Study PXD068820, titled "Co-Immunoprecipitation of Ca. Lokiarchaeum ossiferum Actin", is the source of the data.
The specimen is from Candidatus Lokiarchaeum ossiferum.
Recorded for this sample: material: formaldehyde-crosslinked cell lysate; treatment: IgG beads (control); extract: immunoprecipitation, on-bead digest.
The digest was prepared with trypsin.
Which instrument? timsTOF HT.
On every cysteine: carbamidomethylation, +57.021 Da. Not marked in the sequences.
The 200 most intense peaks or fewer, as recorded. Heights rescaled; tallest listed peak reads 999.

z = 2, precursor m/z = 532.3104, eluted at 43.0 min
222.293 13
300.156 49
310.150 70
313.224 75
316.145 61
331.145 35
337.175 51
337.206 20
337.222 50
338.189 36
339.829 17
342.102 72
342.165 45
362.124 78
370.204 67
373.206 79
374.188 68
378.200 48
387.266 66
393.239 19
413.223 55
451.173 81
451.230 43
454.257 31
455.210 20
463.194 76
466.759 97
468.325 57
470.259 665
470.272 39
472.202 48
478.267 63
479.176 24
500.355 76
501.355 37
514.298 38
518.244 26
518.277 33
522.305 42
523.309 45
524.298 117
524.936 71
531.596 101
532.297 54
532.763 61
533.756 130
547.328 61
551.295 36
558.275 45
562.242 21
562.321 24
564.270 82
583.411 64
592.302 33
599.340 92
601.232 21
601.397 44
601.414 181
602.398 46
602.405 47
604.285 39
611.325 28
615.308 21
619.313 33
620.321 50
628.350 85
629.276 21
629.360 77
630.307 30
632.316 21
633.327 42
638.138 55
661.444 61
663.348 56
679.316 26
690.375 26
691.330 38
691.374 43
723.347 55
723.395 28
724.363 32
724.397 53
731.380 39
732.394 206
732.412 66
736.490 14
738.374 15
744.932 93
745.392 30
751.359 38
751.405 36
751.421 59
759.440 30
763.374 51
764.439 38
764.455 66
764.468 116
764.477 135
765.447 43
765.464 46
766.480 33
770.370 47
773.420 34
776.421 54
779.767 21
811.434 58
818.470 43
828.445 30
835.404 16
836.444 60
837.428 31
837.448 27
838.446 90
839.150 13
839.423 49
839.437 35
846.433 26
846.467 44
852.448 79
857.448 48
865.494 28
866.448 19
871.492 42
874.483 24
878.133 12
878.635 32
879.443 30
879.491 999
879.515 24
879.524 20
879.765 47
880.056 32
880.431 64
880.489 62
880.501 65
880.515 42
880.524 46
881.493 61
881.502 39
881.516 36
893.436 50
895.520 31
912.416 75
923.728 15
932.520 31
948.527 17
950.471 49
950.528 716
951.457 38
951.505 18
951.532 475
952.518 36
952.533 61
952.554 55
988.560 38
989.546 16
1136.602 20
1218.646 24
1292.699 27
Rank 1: IADYTLVIR
Conf.: 99%
Formula: C49H82N12O14; Bonds covered: 7 of 8; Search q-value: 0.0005; Protein match: Vitamin B12 import ATP-binding protein BtuD (NEF87_001423, A0ABY6HP87); Protein positions: 232-240; Order not shown by the fragments: I8-R9
Labelled peaks: 300.156 b3, 378.200 internal-YTL, 387.266 y3, 466.759 y8-H2O++, 500.355 y4, 501.355 y4 isotope, 523.309 precursor-H2O++, 564.270 b5, 601.397 y5, 764.468 y6, 776.421 b7, 871.492 b8-H2O, 879.491 y7, 932.520 y8-H2O, 950.528 y8, 951.532 y8 isotope, 952.533 y8 2nd isotope